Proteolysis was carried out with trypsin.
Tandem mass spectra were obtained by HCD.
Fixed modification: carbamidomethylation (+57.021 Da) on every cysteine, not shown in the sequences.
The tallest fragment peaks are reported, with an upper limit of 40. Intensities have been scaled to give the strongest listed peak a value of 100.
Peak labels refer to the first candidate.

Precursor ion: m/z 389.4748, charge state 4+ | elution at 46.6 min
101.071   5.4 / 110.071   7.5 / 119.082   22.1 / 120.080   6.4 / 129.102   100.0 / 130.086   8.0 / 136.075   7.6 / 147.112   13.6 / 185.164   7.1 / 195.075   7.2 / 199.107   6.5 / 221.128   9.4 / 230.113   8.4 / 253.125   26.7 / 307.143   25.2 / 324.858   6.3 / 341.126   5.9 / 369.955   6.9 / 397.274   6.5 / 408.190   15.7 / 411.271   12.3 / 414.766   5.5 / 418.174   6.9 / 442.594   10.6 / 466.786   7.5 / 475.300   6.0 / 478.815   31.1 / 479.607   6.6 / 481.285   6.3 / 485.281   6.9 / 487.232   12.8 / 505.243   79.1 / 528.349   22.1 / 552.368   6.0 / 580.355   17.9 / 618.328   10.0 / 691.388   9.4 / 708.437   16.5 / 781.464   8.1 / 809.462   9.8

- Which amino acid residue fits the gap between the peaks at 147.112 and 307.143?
  The gap is 160.031, which matches cysteine (C) with carbamidomethylation, residue mass 160.031.

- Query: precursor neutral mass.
  First m/z − 1.00728, then × 4: 1553.870 Da.

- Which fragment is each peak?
  y1 147.112; y2 307.143; y3 408.190; y4 505.243; y4^2 253.125; y5 618.328; y12^3 442.594; y13^3 485.281; b2 230.113; b8 809.462; y1-H2O 129.102; y1-NH3 130.086; y4-H2O 487.232; a8 781.464; immonium Q 101.071

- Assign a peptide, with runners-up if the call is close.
    TQARPVGVKIPTCK [0.99]